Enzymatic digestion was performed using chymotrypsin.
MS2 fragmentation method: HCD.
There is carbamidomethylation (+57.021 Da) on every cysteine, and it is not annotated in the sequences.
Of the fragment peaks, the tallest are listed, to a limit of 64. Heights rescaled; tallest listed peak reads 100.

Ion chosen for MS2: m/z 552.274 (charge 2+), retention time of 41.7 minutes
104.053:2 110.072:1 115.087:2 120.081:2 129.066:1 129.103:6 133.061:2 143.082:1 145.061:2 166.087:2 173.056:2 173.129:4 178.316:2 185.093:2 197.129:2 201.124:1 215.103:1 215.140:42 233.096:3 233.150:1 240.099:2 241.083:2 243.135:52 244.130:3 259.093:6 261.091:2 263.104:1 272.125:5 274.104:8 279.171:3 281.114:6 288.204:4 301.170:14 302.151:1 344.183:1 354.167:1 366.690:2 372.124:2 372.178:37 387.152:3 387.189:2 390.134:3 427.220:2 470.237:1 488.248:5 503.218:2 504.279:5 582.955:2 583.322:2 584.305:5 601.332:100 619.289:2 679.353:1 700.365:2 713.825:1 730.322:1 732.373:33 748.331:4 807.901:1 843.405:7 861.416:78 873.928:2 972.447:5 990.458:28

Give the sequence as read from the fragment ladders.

The 2+ precursor ion, m/z 552.274, has neutral mass 1102.533 Da.

Take water plus a proton (19.018) as the start and read the y series from the C-terminus:
y2 288.204: +269.186 = maybe L/I + R; order not shown
y4 504.279: +216.075 = maybe D + T, or E + S; order not shown
y5 601.332: +97.053 = P
y6 732.373: +131.041 = M
y7 861.416: +129.043 = E
y8 990.458: +129.042 = E
Interval from the last y ion to the full peptide (MH+): 113.08 = L/I

b ladder (N-terminus first), start = proton (1.007):
b2 243.135: +242.128 = maybe E + L/I, or K + N; order not shown
b3 372.178: +129.043 = E
b4 503.218: +131.040 = M
b? 972.447: +469.229 = a gap that this step does not resolve
MH+ - H2O - last b ion: 113.08 = L/I

Given the precursor mass, the b ion at 972.447 and the y ion at 288.204 break bonds that are 156.10 apart: R

These singly charged ions give only part of the sequence: LEEMP[216.075 Da]RL. Leu and Ile weigh the same, so both are written L.

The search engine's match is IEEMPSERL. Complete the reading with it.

216.075: SE, 216.075 by calculation
The peptide's calculated mass is 1102.533 Da.

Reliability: secure
Assignments: y2 +RL at 288.204 | y4 +SE at 504.279 | y5 +P at 601.332 | y5^2 at 301.170 | y6 +M at 732.373 | y6^2 at 366.690 | y7 +E at 861.416 | y8 +E at 990.458 | b2 +IE at 243.135 | b3 +E at 372.178 | b4 +M at 503.218 | b8 at 972.447 | y4-NH3^2 at 244.130 | y5-H2O at 583.322 | y5-NH3 at 584.305 | y7-H2O at 843.405 | b3-H2O at 354.167 | a2 at 215.140 | a3 at 344.183 | int PS at 185.093 | int EM-CO at 233.096 | int EE-H2O at 241.083 | int EE at 259.093 | int EM at 261.091 | int EEM-H2O at 372.124 | int EEM at 390.134 | int PSER at 470.237 | imm. M at 104.053